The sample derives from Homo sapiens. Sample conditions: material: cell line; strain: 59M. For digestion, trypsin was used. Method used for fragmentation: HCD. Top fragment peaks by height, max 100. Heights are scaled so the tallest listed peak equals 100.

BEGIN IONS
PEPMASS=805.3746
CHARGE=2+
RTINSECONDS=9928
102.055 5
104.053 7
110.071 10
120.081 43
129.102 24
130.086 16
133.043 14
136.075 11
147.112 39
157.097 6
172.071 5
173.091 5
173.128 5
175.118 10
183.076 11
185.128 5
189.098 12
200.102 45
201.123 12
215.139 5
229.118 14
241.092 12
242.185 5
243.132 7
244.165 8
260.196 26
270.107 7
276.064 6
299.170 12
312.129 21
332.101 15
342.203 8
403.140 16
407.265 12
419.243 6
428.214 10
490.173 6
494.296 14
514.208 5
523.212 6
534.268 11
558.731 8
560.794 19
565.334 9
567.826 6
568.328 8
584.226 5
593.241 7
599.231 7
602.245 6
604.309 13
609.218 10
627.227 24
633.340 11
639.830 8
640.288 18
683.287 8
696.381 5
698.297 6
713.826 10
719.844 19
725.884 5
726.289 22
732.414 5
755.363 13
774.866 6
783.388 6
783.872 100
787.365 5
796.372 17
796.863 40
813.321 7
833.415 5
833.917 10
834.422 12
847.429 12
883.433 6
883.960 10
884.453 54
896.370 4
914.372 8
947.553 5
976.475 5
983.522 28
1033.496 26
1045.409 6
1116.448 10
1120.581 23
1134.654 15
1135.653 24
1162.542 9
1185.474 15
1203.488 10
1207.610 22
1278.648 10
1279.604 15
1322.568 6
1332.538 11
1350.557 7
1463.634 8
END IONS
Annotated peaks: 104.053 -> M immonium, 110.071 -> H immonium, 120.081 -> F immonium, 129.102 -> y1-H2O, 130.086 -> y1-NH3, 133.043 -> C(cam) immonium, 147.112 -> y1, 172.071 -> b2, 242.185 -> y2-H2O, 260.196 -> y2, 332.101 -> b3, 403.140 -> b4, 407.265 -> y3, 490.173 -> b5, 494.296 -> y4, 514.208 -> b10-H2O++, 523.212 -> b10++, 558.731 -> b11++, 560.794 -> y10++, 565.334 -> y5, 593.241 -> b12-H2O++, 599.231 -> a6, 602.245 -> b12++, 604.309 -> y11++, 609.218 -> b6-H2O, 627.227 -> b6, 639.830 -> y12++, 696.381 -> y6, 719.844 -> y13++, 726.289 -> b7, 755.363 -> y14++, 796.372 -> parent-H2O++, 796.863 -> parent-NH3++, 813.321 -> b8, 884.453 -> y8, 896.370 -> b9-H2O, 914.372 -> b9, 983.522 -> y9, 1045.409 -> b10, 1116.448 -> b11, 1120.581 -> y10, 1185.474 -> b12-H2O, 1203.488 -> b12, 1207.610 -> y11, 1278.648 -> y12, 1332.538 -> b13-H2O, 1350.557 -> b13, 1463.634 -> b14
Ranking:
1. [Carbamyl]-GAC[Carbamidomethyl]ASHVSTMASFLK [99%]
Modified residues: carbamylation on the N-terminus and carbamidomethylation on C3; Molecular formula: C67H108N20O22S2; Monoisotopic mass: 1608.7388 Da; Precursor error: -2.6 ppm; Source protein: Drebrin-like protein (DBNL, Q9UJU6); Protein positions: 95-109; Taxon: Homo sapiens